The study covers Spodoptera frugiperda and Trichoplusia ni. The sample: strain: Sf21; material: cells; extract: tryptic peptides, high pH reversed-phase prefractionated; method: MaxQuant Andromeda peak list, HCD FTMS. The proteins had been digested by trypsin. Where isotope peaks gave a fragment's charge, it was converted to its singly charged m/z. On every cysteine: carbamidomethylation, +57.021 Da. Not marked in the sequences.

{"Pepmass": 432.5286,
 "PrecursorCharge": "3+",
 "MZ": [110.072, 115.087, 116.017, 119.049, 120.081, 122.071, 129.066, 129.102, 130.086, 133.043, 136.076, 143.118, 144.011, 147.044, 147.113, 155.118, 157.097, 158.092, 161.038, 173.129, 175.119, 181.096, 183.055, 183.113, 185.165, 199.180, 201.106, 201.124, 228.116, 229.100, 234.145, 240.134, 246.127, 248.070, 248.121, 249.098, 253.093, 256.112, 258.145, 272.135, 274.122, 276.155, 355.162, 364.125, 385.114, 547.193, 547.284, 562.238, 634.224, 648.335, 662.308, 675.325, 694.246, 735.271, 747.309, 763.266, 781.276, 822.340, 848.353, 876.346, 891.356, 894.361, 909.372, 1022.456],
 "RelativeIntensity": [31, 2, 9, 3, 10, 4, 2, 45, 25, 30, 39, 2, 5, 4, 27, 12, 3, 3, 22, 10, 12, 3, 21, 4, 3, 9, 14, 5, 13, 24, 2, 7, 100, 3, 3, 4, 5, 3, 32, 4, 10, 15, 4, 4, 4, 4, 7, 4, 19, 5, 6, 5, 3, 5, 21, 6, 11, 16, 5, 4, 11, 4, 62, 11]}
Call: CIISCDRDEK (very high, 99%)
Modifications: only the fixed ones
Monoisotopic mass: 1294.5646 Da
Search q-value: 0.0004
Protein's organism: Spodoptera frugiperda
What each peak is:
mz,ion
129.102,y1-H2O
130.086,y1-NH3
133.043,a1
147.113,y1
173.129,int(IS-CO)
183.113,int(IS-H2O)
201.124,int(IS)
246.127,a2
248.070,int(SC)
256.112,b2-H2O
258.145,y2-H2O
272.135,int(DR)
274.122,b2
276.155,y2
547.193,int(CDRD)
547.284,y4
662.308,y5
822.340,y6
891.356,y7-H2O
909.372,y7
1022.456,y8